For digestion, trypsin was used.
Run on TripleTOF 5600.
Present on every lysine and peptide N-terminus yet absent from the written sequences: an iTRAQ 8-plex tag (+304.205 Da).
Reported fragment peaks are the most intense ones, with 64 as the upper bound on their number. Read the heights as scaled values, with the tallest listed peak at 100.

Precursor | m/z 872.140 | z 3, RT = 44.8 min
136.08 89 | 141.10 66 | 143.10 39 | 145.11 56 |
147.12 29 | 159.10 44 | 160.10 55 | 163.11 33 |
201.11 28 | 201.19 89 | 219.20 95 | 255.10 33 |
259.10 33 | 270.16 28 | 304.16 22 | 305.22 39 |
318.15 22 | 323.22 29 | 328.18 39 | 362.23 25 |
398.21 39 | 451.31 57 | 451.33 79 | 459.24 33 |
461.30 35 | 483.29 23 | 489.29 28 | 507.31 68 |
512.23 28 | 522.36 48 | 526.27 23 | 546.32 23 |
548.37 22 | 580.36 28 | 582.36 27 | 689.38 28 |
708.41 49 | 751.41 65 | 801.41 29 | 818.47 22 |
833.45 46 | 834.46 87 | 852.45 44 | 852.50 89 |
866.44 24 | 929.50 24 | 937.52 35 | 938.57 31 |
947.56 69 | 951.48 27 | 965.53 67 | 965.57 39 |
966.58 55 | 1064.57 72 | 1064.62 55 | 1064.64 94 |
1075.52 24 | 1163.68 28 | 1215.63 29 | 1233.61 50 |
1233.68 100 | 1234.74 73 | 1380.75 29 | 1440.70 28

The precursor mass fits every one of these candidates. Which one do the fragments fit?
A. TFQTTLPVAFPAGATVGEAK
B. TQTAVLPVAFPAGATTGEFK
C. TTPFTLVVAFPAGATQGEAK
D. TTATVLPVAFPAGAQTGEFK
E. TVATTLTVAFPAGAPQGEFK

Choice C, TTPFTLVVAFPAGATQGEAK. The b and y ion matches total 3 for A, 1 for B, 12 for C, 2 for D and 1 for E.

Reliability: 99%
Peaks accounted for:
mz,ion
398.21,internal PAGAT
451.33,y1
489.29,b2-H2O
507.31,b2
522.36,y2
708.41,y4
751.41,b4
818.47,y5-H2O
834.46,b5-H2O
937.52,y6
947.56,b6-H2O
965.57,b6
1064.62,b7
1163.68,b8
1233.68,y10
1234.74,b9
1380.75,y11